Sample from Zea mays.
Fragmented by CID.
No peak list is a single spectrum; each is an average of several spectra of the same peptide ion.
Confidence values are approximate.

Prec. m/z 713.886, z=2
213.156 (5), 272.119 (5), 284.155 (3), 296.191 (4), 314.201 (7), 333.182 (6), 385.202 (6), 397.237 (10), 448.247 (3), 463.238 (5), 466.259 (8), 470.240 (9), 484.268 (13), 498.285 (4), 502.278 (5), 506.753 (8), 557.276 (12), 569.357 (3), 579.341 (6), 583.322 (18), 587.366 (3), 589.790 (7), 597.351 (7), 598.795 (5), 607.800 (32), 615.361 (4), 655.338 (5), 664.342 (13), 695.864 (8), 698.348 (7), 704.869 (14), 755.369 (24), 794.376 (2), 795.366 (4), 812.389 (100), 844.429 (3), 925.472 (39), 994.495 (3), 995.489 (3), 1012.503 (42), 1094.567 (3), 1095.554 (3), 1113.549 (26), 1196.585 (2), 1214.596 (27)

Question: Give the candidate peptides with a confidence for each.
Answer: VLTTSLGGDLHSAR
Probability correct: 0.99
Could also be: none in contention

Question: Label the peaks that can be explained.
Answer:
333.182: y3
470.240: y4
583.322: y5
698.348: y6
755.369: y7
812.389: y8
925.472: y9
463.238: y9^2
1012.503: y10
506.753: y10^2
1113.549: y11
557.276: y11^2
1214.596: y12
607.800: y12^2
664.342: y13^2
213.156: b2
314.201: b3
502.278: b5
615.361: b6
844.429: b9
1094.567: b11
794.376: y8-18
795.366: y8-17
994.495: y10-18
1196.585: y12-18
598.795: y12-18^2
655.338: y13-18^2
296.191: b3-18
397.237: b4-18
484.268: b5-18
597.351: b6-18
587.366: a6
704.869: p-18^2
995.489: y10-18 M+1
1095.554: b11 M+1